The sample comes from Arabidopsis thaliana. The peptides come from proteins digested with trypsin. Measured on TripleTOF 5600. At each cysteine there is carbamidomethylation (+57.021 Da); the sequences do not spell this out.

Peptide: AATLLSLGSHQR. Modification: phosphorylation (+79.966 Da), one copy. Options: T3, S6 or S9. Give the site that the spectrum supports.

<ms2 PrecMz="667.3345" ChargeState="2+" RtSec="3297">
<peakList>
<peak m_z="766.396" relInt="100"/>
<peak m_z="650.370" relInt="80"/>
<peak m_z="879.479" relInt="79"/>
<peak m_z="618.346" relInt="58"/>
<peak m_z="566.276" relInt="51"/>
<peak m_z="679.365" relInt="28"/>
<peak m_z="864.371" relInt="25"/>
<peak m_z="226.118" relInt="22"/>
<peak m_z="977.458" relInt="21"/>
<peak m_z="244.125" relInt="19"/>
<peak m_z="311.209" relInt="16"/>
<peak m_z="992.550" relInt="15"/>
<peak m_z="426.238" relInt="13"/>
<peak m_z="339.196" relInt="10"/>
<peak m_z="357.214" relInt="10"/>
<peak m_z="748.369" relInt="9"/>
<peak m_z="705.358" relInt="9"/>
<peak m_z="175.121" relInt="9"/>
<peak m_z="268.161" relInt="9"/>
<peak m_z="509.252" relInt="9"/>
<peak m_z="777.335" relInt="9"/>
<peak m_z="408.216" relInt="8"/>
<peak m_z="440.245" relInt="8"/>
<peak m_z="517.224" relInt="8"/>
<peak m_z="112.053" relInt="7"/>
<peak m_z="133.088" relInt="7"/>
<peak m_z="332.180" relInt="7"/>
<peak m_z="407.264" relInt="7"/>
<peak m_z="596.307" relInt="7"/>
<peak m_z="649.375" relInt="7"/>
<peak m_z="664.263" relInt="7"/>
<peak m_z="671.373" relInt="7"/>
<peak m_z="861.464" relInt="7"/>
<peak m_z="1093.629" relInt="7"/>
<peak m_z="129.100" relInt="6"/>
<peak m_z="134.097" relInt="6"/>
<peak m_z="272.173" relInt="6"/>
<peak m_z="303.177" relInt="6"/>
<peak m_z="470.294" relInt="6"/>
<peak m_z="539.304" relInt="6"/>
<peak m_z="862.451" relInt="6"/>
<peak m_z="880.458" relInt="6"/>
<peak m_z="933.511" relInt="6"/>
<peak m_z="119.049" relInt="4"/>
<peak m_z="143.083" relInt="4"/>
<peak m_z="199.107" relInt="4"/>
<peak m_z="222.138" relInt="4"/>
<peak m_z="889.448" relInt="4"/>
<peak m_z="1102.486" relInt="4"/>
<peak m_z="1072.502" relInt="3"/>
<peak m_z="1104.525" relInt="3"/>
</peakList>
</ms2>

The modification resides on S9; written in full, AATLLSLGS(+79.97)HQR. Checked against y5 at 664.263 and y6 at 777.335: S9 fits, no fit for S6. A fit to b3 at 244.125, y7 at 864.371 and y8 at 977.458 is obtained with S9 and not with T3.

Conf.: 99%
Interpreted peaks: y7-H3PO4 = 766.396, y8-H3PO4 = 879.479, precursor-H3PO4++ = 618.346, y5-H3PO4 = 566.276, y6-H3PO4 = 679.365, y7 = 864.371, b3-H2O = 226.118, y8 = 977.458, b3 = 244.125, y9-H3PO4 = 992.550, b4-H2O = 339.196, b4 = 357.214, y1 = 175.121, y4-H3PO4 = 509.252, y6 = 777.335, y3 = 440.245, y10++ = 596.307, y5 = 664.263, y10-H3PO4 = 1093.629, y2 = 303.177, b5 = 470.294, b10-H3PO4 = 933.511, b2 = 143.083